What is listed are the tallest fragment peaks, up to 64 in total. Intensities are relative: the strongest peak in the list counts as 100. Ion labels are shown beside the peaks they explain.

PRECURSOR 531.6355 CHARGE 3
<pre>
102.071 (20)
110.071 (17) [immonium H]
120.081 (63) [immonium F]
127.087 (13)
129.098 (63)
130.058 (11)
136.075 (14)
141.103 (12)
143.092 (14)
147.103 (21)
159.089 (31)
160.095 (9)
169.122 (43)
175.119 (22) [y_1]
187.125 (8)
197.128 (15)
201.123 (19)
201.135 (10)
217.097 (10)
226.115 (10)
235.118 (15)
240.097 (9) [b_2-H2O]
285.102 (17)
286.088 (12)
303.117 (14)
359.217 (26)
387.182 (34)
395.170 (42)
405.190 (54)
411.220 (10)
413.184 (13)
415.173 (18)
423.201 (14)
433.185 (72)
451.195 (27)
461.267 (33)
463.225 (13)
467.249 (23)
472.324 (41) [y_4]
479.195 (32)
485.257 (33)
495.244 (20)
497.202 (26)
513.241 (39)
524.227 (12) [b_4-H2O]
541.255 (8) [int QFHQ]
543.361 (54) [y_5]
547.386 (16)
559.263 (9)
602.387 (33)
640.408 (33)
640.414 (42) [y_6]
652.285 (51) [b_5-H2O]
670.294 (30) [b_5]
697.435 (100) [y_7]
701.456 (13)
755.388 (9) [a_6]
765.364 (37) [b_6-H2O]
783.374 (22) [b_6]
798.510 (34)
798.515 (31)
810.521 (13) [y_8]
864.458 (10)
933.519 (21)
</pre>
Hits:
  EQFHQLLGPALLAR	very strong, 99%
Modified residues: none | Elemental formula: C73H117N21O19 | Monoisotopic mass: 1591.8835 Da | Error: +0.8 ppm | Explained intensity: 32% | Bonds covered: 7 of 13 | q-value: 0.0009

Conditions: Protein digestion was performed with trypsin.